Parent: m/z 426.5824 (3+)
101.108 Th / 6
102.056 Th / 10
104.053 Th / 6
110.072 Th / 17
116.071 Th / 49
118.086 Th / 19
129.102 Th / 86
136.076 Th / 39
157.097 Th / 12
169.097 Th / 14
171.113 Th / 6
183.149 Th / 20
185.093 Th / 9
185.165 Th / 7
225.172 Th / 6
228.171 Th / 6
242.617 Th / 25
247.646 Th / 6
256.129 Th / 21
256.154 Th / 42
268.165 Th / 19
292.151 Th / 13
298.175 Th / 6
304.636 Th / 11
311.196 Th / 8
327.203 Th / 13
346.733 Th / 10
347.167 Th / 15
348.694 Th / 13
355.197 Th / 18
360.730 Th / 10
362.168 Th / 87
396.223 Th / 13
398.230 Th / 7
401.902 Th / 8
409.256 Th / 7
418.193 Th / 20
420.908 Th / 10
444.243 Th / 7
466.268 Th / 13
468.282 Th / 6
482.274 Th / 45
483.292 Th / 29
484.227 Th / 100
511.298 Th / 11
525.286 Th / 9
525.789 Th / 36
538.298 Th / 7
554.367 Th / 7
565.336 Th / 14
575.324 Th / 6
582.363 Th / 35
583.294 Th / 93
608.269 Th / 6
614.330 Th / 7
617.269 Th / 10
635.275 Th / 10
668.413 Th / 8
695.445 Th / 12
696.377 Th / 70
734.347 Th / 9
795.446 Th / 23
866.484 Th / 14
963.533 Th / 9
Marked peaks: 347.17: y3, 484.23: y4, 242.62: y4 2+, 583.29: y5, 292.15: y5 2+, 696.38: y6, 348.69: y6 2+, 795.45: y7, 398.23: y7 2+, 866.48: y8, 963.53: y9, 482.27: y9 2+, 525.79: y10 2+, 575.32: y11 2+, 228.17: b2, 483.29: b5, 582.36: b6, 695.45: b7, 298.18: b3-NH3, 466.27: b5-NH3, 565.34: b6-NH3, 101.11: a1, 554.37: a6, 420.91: parent-NH3 3+, 157.10: int(SP-CO), 169.10: int(PA), 171.11: int(AV), 185.09: int(SP), 256.13: int(SPA), 268.17: int(PAV), 355.20: int(VSPA), 110.07: imm(H)
Top candidate: KVSPAVLVHRDG
Match confidence: 99%
PTMs: none; Calculated mass: 1276.7252 Da; Error: +0.2 ppm; Matched intensity: 56%; Backbone bonds with an ion: 9 of 11; Protein match: Butyrophilin subfamily 1 member A1 (BTN1A1, Q13410); Location: 69-80; Organism: Homo sapiens; Precursor neutral mass: 1276.725 Da; Residues whose order the peaks leave open: R10-G12

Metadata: The sample material stems from Homo sapiens. Peptides were fragmented with HCD.